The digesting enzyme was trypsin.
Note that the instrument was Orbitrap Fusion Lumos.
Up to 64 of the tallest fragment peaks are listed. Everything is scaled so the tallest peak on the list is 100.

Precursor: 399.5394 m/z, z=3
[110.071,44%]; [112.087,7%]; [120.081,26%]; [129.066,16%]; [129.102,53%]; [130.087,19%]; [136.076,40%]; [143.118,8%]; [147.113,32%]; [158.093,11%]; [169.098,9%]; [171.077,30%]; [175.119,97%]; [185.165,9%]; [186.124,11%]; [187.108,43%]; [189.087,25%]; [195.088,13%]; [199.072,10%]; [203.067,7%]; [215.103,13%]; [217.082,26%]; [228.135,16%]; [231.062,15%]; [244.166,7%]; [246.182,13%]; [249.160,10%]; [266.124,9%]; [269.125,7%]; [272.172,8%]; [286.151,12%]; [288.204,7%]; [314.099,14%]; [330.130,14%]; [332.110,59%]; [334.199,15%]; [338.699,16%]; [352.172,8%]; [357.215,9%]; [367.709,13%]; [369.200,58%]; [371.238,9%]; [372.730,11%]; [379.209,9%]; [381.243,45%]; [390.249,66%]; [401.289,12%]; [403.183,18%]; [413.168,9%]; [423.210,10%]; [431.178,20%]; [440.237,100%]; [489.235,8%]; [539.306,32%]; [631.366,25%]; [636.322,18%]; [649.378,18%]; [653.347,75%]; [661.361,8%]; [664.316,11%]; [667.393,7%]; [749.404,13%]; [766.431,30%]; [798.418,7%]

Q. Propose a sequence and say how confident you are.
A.
1. TDDVLNVAGHR, very strong, 99%

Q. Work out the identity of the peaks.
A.
110.07,imm H
112.09,imm R-NH3
129.07,AG internal
158.09,y1-NH3
175.12,y1
187.11,DV-CO internal
189.09,a2
195.09,GH internal
199.07,b2-H2O
203.07,DD-CO internal
215.10,DV internal
217.08,b2
228.14,LN internal
231.06,DD internal
266.12,AGH internal
314.10,b3-H2O
330.13,DDV internal
332.11,b3
352.17,y3-NH3
369.20,y3
403.18,a4
413.17,b4-H2O
423.21,y4-NH3
431.18,b4
440.24,y4
539.31,y5
636.32,y6-NH3
653.35,y6
749.40,y7-NH3
766.43,y7

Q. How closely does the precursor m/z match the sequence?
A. Error in ppm: +1.5 (calculated m/z 399.5388).

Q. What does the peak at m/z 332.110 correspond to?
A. m/z 332.110 is identified as b3, representing the first 3 residues (TDD), charge 1+.

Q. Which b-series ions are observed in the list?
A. b2, b3 and b4.

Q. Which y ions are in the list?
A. y1, y3, y4, y5, y6 and y7.